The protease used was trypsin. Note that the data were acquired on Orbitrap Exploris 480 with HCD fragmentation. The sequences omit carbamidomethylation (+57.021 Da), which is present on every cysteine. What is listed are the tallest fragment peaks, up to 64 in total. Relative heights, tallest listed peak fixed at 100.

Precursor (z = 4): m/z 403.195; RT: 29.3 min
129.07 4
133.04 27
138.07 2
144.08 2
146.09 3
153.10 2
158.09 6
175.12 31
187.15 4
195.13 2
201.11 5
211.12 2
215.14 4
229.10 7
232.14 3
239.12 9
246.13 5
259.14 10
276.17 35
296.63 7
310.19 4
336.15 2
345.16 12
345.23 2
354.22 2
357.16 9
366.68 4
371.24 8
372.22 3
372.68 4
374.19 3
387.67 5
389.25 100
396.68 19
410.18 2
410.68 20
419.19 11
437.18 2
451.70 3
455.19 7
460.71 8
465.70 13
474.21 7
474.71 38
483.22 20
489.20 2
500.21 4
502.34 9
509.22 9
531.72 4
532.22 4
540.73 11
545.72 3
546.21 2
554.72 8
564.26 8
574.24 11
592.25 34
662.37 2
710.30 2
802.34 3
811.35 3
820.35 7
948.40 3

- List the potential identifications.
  {"HTTDHPMQCILTR": 0.99}

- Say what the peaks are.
  y1 = 175.12 | y2 = 276.17 | y3 = 389.25 | y3++ = 195.13 | y4 = 502.34 | y5 = 662.37 | b2 = 239.12 | b4 = 455.19 | b5 = 592.25 | b5++ = 296.63 | b6++ = 345.16 | b7 = 820.35 | b7++ = 410.68 | b8 = 948.40 | b8++ = 474.71 | b9++ = 554.72 | y1-NH3 = 158.09 | y2-NH3 = 259.14 | y3-H2O = 371.24 | y3-NH3 = 372.22 | b4-H2O = 437.18 | b5-H2O = 574.24 | b6-H2O++ = 336.15 | b7-H2O = 802.34 | b8-H2O++ = 465.70 | b9-H2O++ = 545.72 | b9-NH3++ = 546.21 | a2 = 211.12 | a5 = 564.26 | internal-LT-CO = 187.15 | internal-PM-CO = 201.11 | internal-LT = 215.14 | internal-PM = 229.10 | internal-PMQ = 357.16 | C(cam) immonium = 133.04

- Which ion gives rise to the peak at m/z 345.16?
  The ion at m/z 345.16 is b6++, corresponding to the first 6 residues (HTTDHP), charge 2+.

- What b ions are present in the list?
  b2, b4, b5, b6, b7, b8 and b9.

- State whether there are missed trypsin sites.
  Missed cleavages: none.

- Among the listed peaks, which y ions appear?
  y1, y2, y3, y4 and y5.